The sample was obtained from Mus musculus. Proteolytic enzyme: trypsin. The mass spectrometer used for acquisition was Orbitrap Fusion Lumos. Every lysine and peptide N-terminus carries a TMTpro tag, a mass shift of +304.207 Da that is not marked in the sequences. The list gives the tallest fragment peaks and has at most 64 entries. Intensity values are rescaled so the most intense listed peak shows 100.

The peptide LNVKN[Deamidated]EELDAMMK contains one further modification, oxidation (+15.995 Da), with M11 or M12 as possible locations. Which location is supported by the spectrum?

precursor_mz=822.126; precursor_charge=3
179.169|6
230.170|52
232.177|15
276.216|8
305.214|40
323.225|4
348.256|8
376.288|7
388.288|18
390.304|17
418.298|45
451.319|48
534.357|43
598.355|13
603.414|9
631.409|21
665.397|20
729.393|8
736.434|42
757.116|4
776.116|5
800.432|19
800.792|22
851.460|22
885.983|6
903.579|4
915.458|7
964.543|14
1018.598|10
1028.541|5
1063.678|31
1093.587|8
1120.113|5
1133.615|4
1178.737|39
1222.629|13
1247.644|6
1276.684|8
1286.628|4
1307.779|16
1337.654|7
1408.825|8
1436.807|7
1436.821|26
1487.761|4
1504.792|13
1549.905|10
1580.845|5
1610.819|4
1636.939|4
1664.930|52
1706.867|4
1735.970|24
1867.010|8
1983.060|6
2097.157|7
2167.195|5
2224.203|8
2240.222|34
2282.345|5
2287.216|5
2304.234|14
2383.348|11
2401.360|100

Looking at y2 at 598.355 and b11 at 1867.010, the match is with M12, not with M11. It sits on M12: LNVKN[Deamidated]EELDAMM[Oxidation]K.

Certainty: 98%
What each peak is: [(305.21, "cleaved tag"), (390.30, "a1"), (418.30, "b1"), (451.32, "y1"), (534.36, "y2-CH4SO"), (598.36, "y2"), (603.41, "a3"), (631.41, "b3"), (665.40, "y3-CH4SO"), (729.39, "y3"), (736.43, "y4-CH4SO"), (800.43, "y4"), (800.79, "precursor-CH4SO+++"), (851.46, "y5-CH4SO"), (915.46, "y5"), (964.54, "y6-CH4SO"), (1028.54, "y6"), (1093.59, "y7-CH4SO"), (1178.74, "b5"), (1222.63, "y8-CH4SO"), (1286.63, "y8"), (1307.78, "b6"), (1337.65, "y9-CH4SO"), (1408.83, "a7"), (1436.82, "b7"), (1549.91, "b8"), (1636.94, "a9"), (1664.93, "b9"), (1735.97, "b10"), (1867.01, "b11"), (1983.06, "y12-CH4SO")]